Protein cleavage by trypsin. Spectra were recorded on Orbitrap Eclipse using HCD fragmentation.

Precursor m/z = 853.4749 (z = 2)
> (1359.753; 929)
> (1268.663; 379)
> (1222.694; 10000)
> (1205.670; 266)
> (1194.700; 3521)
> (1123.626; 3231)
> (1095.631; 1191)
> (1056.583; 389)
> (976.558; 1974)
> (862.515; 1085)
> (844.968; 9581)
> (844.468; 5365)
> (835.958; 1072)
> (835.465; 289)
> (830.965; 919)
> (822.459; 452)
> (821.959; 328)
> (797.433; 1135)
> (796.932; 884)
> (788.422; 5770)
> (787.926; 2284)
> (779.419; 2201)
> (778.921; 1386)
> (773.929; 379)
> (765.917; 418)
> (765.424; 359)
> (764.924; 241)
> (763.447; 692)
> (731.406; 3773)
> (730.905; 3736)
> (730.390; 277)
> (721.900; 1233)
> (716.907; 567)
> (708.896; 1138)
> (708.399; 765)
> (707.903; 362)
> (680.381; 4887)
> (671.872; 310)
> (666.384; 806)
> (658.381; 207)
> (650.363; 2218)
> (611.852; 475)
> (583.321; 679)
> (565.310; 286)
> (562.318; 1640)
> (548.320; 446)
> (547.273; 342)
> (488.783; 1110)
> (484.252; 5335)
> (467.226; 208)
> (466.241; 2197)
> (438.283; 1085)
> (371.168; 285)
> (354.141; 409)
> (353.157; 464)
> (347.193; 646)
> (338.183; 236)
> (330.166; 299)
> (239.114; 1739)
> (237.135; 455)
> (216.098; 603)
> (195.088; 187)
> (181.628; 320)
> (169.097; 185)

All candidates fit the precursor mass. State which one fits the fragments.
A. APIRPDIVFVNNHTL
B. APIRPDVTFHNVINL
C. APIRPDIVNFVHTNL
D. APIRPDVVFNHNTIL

C fits best.

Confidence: 99%
Ion assignments:
169.097 → b2+
216.098 → int TN
237.135 → int VH
239.114 → int HT
330.166 → y3-NH3+
338.183 → int VHT
347.193 → y3+
353.157 → int HTN
438.283 → b4+
466.241 → y4-H2O+
467.226 → y4-NH3+
484.252 → y4+
488.783 → b9++
562.318 → b10++
565.310 → y5-H2O+
583.321 → y5+
611.852 → b11++
650.363 → b6+
671.872 → b12-NH3++
680.381 → b12++
721.900 → b13-H2O++
730.390 → y6+
730.905 → b13++
731.406 → b13++ 13C
763.447 → b7+
778.921 → b14-H2O++
779.419 → b14-NH3++
787.926 → b14++
844.468 → parent-H2O++
844.968 → parent-NH3++
862.515 → b8+
976.558 → b9+
1056.583 → y9+
1095.631 → a10+
1123.626 → b10+
1194.700 → a11+
1205.670 → b11-NH3+
1222.694 → b11+
1268.663 → y11+
1359.753 → b12+